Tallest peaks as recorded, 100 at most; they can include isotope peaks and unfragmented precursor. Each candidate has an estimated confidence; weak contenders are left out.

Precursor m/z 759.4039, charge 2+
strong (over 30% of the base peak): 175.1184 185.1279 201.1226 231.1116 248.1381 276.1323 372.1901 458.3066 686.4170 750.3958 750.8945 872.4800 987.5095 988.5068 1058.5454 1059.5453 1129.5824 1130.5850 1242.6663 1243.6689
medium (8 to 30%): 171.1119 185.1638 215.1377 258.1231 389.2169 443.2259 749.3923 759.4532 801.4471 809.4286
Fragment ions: 1242.6663 y12 | 1129.5824 y11 | 987.5095 y9 | 1058.5454 y10 | 175.1184 y1 | 372.1901 b3-NH3 | 1130.5850 y11 isotope | 872.4800 y8 | 276.1323 b2 | 750.3958 prec-H2O^2+ | 750.8945 prec-H2O^2+ isotope | 248.1381 a2 | 458.3066 y4 | 988.5068 y9 isotope | 1059.5453 y10 isotope | 1243.6689 y12 isotope | 185.1279 internal-LA | 686.4170 y6 | 443.2259 b4-NH3 | 389.2169 b3 | 258.1231 b2-H2O | 801.4471 y7
Rank 1: QFLAADADLDALVR (0.99)
PTMs: none; Molecular formula: C67H108N18O22; Monoisotopic mass: 1516.7886 Da; Mass error: +3.1 ppm; Intensity explained: 88%; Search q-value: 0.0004; Measured neutral mass: 1516.793 Da; Order not fixed by the main ion series: Q1-F2, L9-D10, A11-V13

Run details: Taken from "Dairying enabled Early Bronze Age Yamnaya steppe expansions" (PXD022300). Sample details: organism: Homo sapiens; material: dental calculus (ancient). Protein cleavage by trypsin. Spectra from Q Exactive HF.